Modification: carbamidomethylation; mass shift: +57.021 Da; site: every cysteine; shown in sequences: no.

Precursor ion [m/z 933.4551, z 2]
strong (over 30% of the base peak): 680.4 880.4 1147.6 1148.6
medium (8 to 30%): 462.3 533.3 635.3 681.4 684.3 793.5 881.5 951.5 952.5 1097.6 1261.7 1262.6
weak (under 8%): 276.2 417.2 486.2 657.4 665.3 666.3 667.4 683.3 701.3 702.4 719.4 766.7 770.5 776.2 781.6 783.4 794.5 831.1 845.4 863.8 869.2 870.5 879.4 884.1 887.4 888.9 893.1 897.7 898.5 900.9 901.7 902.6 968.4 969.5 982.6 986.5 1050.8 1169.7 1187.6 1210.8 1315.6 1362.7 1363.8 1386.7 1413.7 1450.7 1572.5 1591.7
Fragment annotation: 1147.6 [y10], 1148.6 [y10 isotope], 880.4 [y7], 680.4 [y5], 951.5 [y8], 1261.7 [y11], 533.3 [y4], 952.5 [y8 isotope], 793.5 [y6], 881.5 [y7 isotope], 681.4 [y5 isotope], 1262.6 [y11 isotope], 462.3 [y3], 969.5 [b10-NH3], 794.5 [y6 isotope], 1362.7 [y12], 1169.7 [b12-NH3], 986.5 [b10], 968.4 [b10-H2O], 887.4 [a9], 701.3 [b7-H2O], 486.2 [b5-H2O], 417.2 [b4], 276.2 [y2], 719.4 [b7], 1386.7 [b14-H2O], 1315.6 [b13-H2O], 1363.8 [y12 isotope]
Possible identities:
1. GEETSTNPVASIFAWTR [99%]
Theoretical neutral mass: 1864.8955 Da
Error: +0.1 ppm

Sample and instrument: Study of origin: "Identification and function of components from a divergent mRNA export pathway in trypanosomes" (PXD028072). The sample derives from Trypanosoma cruzi Dm28c. Conditions of this sample: strain: Dm28c; genotype: wild type. Proteolysis: trypsin. MS used: LTQ Orbitrap XL ETD. MS2 resolution: low (0.5 m/z tolerance).